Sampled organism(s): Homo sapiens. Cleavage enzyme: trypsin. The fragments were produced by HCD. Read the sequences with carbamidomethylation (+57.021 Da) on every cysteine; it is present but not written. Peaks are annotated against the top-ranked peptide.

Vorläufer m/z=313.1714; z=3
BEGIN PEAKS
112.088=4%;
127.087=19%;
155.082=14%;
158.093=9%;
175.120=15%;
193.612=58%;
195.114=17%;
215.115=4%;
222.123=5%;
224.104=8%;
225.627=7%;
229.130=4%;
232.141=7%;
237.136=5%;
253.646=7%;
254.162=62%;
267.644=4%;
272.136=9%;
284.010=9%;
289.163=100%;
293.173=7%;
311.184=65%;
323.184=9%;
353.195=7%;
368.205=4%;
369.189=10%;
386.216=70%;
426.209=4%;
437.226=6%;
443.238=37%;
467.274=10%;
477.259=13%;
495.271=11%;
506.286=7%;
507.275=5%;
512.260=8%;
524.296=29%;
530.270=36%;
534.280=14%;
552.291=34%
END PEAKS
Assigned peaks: {"y1+ +R": 175.120, "y2+ +G": 232.141, "y3+ +G": 289.163, "y4+ +P": 386.216, "y4++": 193.612, "y5+ +G": 443.238, "y5++": 222.123, "y6+ +S": 530.270, "b2+ +RP": 254.162, "b3+ +G": 311.184, "b5+ +PS": 495.271, "b6+ +G": 552.291, "y1-NH3+": 158.093, "y2-NH3+": 215.115, "y3-NH3+": 272.136, "y4-H2O+": 368.205, "y4-NH3+": 369.189, "y5-NH3+": 426.209, "y6-H2O+": 512.260, "b2-NH3+": 237.136, "b3-H2O+": 293.173, "b5-H2O+": 477.259, "b6-H2O+": 534.280, "b6-H2O++": 267.644, "a5+": 467.274, "a6+": 524.296, "PG-CO internal": 127.087, "PG internal": 155.082, "imm(R-NH3)": 112.088}
ID: RPGPSGPGGR (prob. 0.99)
Chemical formula: C38H64N16O12
Theoretical neutral mass: 936.4890 Da
Cleavages seen: 8 of 9
Neutral mass: 936.492 Da